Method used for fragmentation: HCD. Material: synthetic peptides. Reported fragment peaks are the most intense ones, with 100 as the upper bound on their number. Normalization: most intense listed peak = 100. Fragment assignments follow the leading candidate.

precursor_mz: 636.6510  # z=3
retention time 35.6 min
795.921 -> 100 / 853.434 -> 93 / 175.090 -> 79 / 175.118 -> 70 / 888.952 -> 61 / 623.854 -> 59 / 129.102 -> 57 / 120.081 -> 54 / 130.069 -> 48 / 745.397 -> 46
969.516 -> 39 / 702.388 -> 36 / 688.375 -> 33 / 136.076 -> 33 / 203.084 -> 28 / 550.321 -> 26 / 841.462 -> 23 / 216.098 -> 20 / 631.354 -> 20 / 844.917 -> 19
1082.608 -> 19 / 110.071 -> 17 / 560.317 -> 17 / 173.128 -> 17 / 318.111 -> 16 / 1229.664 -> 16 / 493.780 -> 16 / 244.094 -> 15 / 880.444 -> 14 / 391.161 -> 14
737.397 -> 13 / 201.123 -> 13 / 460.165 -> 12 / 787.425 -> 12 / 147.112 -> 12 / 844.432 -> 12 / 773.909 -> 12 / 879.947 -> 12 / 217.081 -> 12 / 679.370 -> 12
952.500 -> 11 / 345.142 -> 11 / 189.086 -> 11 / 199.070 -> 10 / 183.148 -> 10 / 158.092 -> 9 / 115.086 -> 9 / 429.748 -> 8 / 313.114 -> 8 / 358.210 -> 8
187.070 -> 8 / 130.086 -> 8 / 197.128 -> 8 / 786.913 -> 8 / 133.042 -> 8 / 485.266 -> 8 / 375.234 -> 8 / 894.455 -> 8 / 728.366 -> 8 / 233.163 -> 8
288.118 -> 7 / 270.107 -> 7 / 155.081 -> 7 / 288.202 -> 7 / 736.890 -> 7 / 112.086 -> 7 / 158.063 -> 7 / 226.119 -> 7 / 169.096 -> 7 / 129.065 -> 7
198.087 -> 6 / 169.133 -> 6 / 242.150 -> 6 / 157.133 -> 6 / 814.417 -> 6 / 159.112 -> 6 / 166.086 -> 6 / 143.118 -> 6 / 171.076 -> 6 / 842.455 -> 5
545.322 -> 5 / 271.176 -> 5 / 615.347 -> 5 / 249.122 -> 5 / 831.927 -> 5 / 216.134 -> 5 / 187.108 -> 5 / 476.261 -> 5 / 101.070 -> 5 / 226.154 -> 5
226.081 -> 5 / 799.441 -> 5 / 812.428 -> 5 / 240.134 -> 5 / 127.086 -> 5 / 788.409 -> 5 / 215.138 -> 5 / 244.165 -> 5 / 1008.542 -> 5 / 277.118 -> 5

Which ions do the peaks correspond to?
mz,ion
795.921,y14 2+
853.434,y15 2+
175.090,a2
175.118,y1
888.952,y16 2+
623.854,y11 2+
120.081,immonium F
745.397,y13 2+
969.516,y9-NH3
702.388,y7
688.375,y12 2+
203.084,b2
550.321,y10 2+
841.462,y8-NH3
216.098,int(TN)
631.354,y6
844.917,y15-NH3 2+
1082.608,y10-NH3
560.317,y5
173.128,int(SL-CO)
318.111,b3
1229.664,y11-NH3
493.780,y9 2+
244.094,int(NE)
880.444,y16-NH3 2+
391.161,int(NEF)
201.123,int(SL)
460.165,int(DTNE)
844.432,y15-H2O 2+
879.947,y16-H2O 2+
217.081,int(DT)
679.370,y12-H2O 2+
345.142,int(TNE)
189.086,int(DT-CO)
199.070,int(DT-H2O)
158.092,y1-NH3
429.748,y8 2+
358.210,y3-NH3
187.070,int(AD)
786.913,y14-H2O 2+
485.266,y9-NH3 2+
375.234,y3
288.118,int(ADT)
270.107,int(ADT-H2O)
288.202,y2
736.890,y13-NH3 2+
112.086,immonium R-NH3
129.065,int(AG)
198.087,int(TN-H2O)
242.150,int(IQ)
545.322,int(FIQR)
271.176,y2-NH3
249.122,int(EF-CO)
101.070,immonium Q
226.081,int(NE-H2O)
277.118,int(EF)

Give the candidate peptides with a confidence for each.
MADTNEFIQRAAGQSLR
Chance of being right: 99%